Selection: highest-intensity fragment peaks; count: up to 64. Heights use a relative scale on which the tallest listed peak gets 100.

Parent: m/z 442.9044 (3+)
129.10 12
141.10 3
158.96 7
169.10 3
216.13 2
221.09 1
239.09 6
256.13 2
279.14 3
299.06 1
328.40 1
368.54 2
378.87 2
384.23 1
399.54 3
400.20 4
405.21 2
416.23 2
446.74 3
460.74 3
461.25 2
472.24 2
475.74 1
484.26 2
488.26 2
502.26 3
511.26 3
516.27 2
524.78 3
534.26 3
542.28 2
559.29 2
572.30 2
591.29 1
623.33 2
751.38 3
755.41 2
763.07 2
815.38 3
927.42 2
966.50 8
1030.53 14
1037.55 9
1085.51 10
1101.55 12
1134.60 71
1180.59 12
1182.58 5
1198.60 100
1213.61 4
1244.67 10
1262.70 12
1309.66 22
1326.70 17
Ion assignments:
279.14	y2 +M[Oxidation]L
572.30	y4 +RH
815.38	y6 +QD
472.24	y7++ +K
1101.55	y9 +AS
1198.60	y10 +P
400.20	y10+++
384.23	b4
755.41	b7 +KQD
623.33	y5-CH4SO
751.38	y6-CH4SO
1037.55	y9-CH4SO
542.28	y9-H2O++
1134.60	y10-CH4SO
1180.59	y10-H2O
591.29	y10-NH3++
516.27	b9-NH3++
1326.70	precursor
256.13	internal PAS
Possible sequences: {"KPASKQDRHM[Oxidation]L": "99%"}
PTMs: oxidation on M10; Monoisotopic mass: 1325.6874 Da; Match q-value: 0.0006; Protein match: SMC5-SMC6 complex localization factor protein 2 (SLF2, Q8IX21); Protein positions: 56-66; Species: Homo sapiens; Stretches of unproven order: A3-S4, Q6-D7, R8-H9, M10-L11

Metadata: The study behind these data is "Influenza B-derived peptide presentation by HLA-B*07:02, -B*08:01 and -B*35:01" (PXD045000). Sampled organism(s): Homo sapiens. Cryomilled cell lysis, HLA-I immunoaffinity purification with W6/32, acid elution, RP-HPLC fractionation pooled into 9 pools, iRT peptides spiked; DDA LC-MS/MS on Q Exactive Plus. Sample details: strain: C1R.B*07:02; material: B-lymphoblastoid cells; genotype: transfected with HLA-B*07:02; treatment: uninfected; extract: HLA class I peptides immunopurified with W6/32 antibody; fraction: pool 8. No digest: the peptides were measured without adding a protease.